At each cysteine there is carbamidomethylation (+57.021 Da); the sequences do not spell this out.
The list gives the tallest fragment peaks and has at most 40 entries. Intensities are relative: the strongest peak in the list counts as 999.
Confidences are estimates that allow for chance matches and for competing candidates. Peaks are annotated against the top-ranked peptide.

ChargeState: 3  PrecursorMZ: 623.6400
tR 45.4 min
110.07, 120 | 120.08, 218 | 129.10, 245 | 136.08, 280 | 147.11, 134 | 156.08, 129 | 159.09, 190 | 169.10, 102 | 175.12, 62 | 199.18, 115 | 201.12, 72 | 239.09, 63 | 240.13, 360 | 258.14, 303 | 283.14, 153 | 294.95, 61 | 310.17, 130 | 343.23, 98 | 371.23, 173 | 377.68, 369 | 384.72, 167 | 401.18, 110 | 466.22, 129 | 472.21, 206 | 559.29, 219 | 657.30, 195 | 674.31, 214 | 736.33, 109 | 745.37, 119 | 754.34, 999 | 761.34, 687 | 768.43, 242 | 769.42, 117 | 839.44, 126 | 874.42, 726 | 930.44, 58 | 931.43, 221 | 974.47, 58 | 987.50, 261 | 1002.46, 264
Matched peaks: {"156.08": "y1", "401.18": "y4", "472.21": "y5", "657.30": "y7", "754.34": "y8", "377.68": "y8^2", "169.10": "b2", "745.37": "b7", "930.44": "b9", "736.33": "y8-H2O", "240.13": "internal-AVS-H2O", "258.14": "internal-AVS", "283.14": "internal-PGQ", "110.07": "H immonium", "120.08": "F immonium", "159.09": "W immonium"}
Match: PAVSGFWQGALPGQAGTSH selected as M+1
Probability correct: 65%
Alternatives: PAVSGFWQ(deam)GALPGQAGTSH 25%
The extra dalton could be deamidation or an isotope peak.
Source protein: Transcriptional enhancer factor TEF-3 (TEAD4, Q15561)
Protein positions: 157-175

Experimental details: The sample comes from Homo sapiens. Fragmentation = HCD.